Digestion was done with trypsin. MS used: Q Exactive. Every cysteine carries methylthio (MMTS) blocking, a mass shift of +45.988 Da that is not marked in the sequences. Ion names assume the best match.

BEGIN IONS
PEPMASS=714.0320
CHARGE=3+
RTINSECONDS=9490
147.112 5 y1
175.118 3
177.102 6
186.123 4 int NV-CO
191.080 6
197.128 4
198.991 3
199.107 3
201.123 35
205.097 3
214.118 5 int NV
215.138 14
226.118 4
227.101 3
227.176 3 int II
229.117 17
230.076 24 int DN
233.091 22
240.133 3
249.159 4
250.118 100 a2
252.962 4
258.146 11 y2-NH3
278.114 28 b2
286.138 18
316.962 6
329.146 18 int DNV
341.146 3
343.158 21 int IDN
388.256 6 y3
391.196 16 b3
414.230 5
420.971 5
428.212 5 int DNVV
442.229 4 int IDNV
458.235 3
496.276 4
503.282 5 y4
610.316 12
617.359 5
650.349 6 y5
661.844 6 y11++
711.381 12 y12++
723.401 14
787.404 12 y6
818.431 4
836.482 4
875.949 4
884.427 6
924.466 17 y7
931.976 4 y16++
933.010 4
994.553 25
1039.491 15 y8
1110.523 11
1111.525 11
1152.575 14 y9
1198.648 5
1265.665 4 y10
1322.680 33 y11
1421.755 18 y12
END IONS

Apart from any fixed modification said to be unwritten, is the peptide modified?
No modifications to list.

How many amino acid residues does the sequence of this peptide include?
18 residues in total.

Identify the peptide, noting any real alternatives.
  NYIDNVVGIIDHHFDLQK | 99%
Probable co-eluting peptide: DLGFGTILNFTTK, 2+, precursor 713.88. Ions: b2 = 229.117; b3 = 286.138; y4 = 496.276; y5 = 610.316; y6 = 723.401; y7 = 836.482; y9 = 994.553; y11 = 1198.648